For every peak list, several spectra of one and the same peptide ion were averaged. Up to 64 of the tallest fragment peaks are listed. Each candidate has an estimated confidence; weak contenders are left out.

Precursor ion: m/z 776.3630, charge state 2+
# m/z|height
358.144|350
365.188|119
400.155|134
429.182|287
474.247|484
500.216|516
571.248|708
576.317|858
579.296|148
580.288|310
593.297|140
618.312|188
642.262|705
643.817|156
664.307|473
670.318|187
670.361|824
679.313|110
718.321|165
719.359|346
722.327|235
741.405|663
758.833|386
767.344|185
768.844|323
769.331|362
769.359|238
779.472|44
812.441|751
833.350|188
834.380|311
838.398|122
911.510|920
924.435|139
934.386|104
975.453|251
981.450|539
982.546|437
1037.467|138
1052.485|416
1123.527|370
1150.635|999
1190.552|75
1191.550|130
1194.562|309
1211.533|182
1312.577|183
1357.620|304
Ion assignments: 618.31 (y6), 719.36 (y7), 834.38 (y8), 981.45 (y9), 1052.49 (y10), 1123.53 (y11), 1194.56 (y12), 1357.62 (y13), 679.31 (y13++), 358.14 (b3), 429.18 (b4), 500.22 (b5), 571.25 (b6), 718.32 (b7), 833.35 (b8), 934.39 (b9), 670.32 (y13-H2O++), 767.34 (parent-H2O++)
Best match: GHYAAAFDTGSIEGR
Estimated confidence: near certain, 99%
Mods: none; Calculated mass: 1550.7114 Da; Matched intensity: 34%

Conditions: Sample organism: Zea mays. MS/MS fragmentation: CID.